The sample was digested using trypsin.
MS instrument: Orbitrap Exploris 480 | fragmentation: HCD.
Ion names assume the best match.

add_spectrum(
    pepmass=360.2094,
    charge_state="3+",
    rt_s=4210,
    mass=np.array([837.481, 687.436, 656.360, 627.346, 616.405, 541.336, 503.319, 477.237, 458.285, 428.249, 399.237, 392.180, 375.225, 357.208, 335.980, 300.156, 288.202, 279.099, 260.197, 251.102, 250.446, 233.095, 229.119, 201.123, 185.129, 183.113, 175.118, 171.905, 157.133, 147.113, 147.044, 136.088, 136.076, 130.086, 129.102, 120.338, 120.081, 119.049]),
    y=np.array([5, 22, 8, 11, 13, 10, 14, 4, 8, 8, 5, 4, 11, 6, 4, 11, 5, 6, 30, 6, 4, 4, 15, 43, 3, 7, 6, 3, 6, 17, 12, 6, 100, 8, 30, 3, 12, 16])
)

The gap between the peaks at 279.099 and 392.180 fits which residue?
The spacing of 113.081 matches leucine or isoleucine (L/I), whose residue mass is 113.084.

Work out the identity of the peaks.
136.076: Imm-Y
201.123: internal DL-CO
260.197: y(2)
129.102: y(1)-H2O
687.436: y(6)
147.113: y(1)
229.119: internal DL
503.319: y(4)
616.405: y(5)
300.156: internal DLA
375.225: y(3)
428.249: internal AIKD
130.086: y(1)-NH3
458.285: y(8)++
251.102: a(2)
157.133: internal LA-CO
279.099: b(2)
392.180: b(3)
185.129: internal LA

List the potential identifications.
YDLAIKDLK (prob. 0.99)

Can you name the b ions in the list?
b2 and b3.

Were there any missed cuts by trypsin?
The chain stayed uncut after K6, which makes 1.

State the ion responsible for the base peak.
It is Imm-Y at m/z 136.076: the immonium ion of tyrosine.